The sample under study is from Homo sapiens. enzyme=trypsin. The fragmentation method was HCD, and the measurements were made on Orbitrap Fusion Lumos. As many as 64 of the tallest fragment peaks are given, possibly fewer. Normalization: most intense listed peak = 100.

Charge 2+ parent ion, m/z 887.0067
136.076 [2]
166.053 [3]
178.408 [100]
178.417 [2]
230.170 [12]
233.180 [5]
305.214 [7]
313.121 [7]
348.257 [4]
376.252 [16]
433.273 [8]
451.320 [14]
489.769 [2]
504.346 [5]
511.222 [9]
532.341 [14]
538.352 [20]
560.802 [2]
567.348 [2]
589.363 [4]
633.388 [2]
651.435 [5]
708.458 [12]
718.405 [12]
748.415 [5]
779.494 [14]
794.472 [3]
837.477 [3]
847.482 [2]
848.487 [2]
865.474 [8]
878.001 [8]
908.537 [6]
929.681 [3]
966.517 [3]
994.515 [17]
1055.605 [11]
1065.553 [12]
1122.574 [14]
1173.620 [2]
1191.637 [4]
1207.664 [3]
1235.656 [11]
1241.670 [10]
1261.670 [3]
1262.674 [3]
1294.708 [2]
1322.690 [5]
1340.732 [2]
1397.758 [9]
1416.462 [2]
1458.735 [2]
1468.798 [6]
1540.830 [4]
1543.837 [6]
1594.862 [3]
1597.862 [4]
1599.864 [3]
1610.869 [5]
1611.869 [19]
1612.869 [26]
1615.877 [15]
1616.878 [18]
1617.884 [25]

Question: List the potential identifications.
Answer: [TMTpro]-AGVGEFEAGISK[TMTpro]
Assignment confidence: 99%

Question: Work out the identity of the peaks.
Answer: {"305.214": "cleaved tag", "348.257": "a1", "376.252": "b1", "433.273": "b2", "451.320": "y1", "504.346": "a3", "532.341": "b3", "538.352": "y2", "589.363": "b4", "651.435": "y3", "708.458": "y4", "718.405": "b5", "779.494": "y5", "837.477": "a6", "865.474": "b6", "878.001": "p-H2O(2+)", "908.537": "y6", "966.517": "a7", "994.515": "b7", "1055.605": "y7", "1065.553": "b8", "1122.574": "b9", "1207.664": "a10", "1235.656": "b10", "1241.670": "y9", "1322.690": "b11", "1340.732": "y10", "1397.758": "y11"}

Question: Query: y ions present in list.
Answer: y1, y2, y3, y4, y5, y6, y7, y9, y10 and y11.

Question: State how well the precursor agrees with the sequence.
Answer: The error is +1.3 ppm, given a calculated m/z of 887.0055.